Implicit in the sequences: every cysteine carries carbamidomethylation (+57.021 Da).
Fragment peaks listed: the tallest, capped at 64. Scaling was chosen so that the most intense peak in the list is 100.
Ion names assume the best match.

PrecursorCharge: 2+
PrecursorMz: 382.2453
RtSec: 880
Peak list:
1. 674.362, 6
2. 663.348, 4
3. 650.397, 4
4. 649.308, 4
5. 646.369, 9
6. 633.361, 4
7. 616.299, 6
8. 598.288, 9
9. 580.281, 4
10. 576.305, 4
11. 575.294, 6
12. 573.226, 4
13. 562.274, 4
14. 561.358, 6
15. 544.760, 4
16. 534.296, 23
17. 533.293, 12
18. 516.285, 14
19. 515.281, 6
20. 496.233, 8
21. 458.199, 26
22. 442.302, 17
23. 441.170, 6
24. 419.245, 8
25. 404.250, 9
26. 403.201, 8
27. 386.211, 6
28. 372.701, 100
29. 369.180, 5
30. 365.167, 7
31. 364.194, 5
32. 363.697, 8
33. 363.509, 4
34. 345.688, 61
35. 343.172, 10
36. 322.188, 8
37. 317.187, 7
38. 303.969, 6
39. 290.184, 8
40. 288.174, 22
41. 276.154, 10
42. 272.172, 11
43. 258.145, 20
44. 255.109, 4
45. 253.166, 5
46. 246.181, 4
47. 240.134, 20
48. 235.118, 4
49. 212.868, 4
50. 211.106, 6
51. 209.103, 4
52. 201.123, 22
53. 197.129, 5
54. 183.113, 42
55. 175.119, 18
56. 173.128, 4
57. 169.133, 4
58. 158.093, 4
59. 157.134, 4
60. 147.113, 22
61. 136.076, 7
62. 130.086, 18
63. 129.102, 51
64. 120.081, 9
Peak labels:
147.11 → y1 +K
246.18 → y2 +V
442.30 → y4 +PV
290.18 → y5(2+) +H
650.40 → y6 +A
322.19 → b3 +IAH
129.10 → y1-H2O
130.09 → y1-NH3
317.19 → y6-NH3(2+)
157.13 → a2
Interpretation: IAHPVVK (high, 90%)
Modified residues: none | Intensity explained: 18% | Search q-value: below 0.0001 | From protein: Protein FAM76A (FAM76A, Q8TAV0) | Location: 31-37 | Organism: Homo sapiens | Order not fixed by the main ion series: P4-V5

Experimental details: Sample organism: Homo sapiens. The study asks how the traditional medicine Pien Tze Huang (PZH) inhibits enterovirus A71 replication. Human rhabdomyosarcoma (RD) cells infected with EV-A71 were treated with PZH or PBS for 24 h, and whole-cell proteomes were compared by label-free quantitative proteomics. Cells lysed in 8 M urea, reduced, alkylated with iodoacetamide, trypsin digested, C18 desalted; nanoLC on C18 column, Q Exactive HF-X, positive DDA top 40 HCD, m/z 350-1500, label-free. Sample details: strain: RD cell line; EV-A71 strain H; material: cells; medium: DMEM with 2% FBS; treatment: EV-A71 infection + vehicle (PBS); dose: MOI 0.01; time: 24 h. For digestion, trypsin was used. Peptide fragmentation: HCD.